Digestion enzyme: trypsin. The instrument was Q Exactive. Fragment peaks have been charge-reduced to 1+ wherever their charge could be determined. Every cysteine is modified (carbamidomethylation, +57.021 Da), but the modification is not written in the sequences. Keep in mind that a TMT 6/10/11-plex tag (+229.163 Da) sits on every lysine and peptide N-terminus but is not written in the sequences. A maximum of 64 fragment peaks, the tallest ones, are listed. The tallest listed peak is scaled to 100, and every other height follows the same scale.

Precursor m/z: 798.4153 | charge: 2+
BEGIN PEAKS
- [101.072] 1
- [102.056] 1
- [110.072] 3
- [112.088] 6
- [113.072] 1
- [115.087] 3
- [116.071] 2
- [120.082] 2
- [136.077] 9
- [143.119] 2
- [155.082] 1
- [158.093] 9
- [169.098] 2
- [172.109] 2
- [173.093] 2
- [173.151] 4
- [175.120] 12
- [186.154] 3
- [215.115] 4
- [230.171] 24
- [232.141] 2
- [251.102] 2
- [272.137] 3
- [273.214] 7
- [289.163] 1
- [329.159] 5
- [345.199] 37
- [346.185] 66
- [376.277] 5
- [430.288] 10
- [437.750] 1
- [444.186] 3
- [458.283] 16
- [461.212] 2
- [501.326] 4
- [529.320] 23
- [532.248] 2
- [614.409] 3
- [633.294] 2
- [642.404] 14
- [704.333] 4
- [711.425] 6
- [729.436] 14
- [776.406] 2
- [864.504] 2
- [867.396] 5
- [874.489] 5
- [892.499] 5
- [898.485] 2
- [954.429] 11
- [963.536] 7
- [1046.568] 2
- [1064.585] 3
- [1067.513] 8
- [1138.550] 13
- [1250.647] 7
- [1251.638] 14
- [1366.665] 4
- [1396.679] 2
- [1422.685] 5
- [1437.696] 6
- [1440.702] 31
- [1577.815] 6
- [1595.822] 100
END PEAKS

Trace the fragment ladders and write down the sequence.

The precursor ion at m/z 798.4153 carries charge 2+, so its neutral mass is 1594.816 Da.

y series, read from the C-terminus, starting from water plus a proton (19.018):
y1 175.120: +156.102 = R
y2 232.141: +57.021 = G
y3 289.163: +57.022 = G
y4 346.185: +57.022 = G
y5 461.212: +115.027 = tentatively D
y6 532.248: +71.036 = A
y7 633.294: +101.046 = T
y8 704.333: +71.039 = A
y9 867.396: +163.063 = Y
y10 954.429: +87.033 = S
y11 1067.513: +113.084 = L/I
y12 1138.550: +71.037 = A
y13 1251.638: +113.088 = L/I
Gap from the last y ion to MH+: 344.19 = D with the terminal +229.16

Reading the b ions from the N-terminus, with a proton (1.007) as the start:
b1 345.199: +344.192 = D with the terminal +229.16
b2 458.283: +113.084 = L/I
b3 529.320: +71.037 = A
b4 642.404: +113.084 = L/I
b5 729.436: +87.032 = S
b6 892.499: +163.063 = Y
b7 963.536: +71.037 = A
b8 1064.585: +101.049 = T
b ion 1250.647: +186.062 = a gap (could be W, or A + D, or E + G, in either order)

That gives DLALSYATA(115.027 Da)GGGR; these steps do not settle the rest. L is written for L/I.

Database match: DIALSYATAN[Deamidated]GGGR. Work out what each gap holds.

115.027 Da is N[Deamidated], whose residues add up to 115.027.
The whole peptide comes to 1594.815 Da, against 1594.816 measured.

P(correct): 99%
Ions assigned:
175.120: y1
232.141: y2
289.163: y3
346.185: y4
461.212: y5
532.248: y6
633.294: y7
704.333: y8
867.396: y9
954.429: y10
1067.513: y11
1138.550: y12
1251.638: y13
345.199: b1
458.283: b2
529.320: b3
642.404: b4
729.436: b5
892.499: b6
963.536: b7
1064.585: b8
1250.647: b10
158.093: y1-NH3
215.115: y2-NH3
272.137: y3-NH3
329.159: y4-NH3
444.186: y5-NH3
711.425: b5-H2O
874.489: b6-H2O
1046.568: b8-H2O
430.288: a2
501.326: a3
614.409: a4
864.504: a6
1595.822: parent
155.082: int(AT-H2O)
173.093: int(AT)
251.102: int(SY)
112.088: R-NH3 immonium
136.077: Y immonium
230.171: whole tag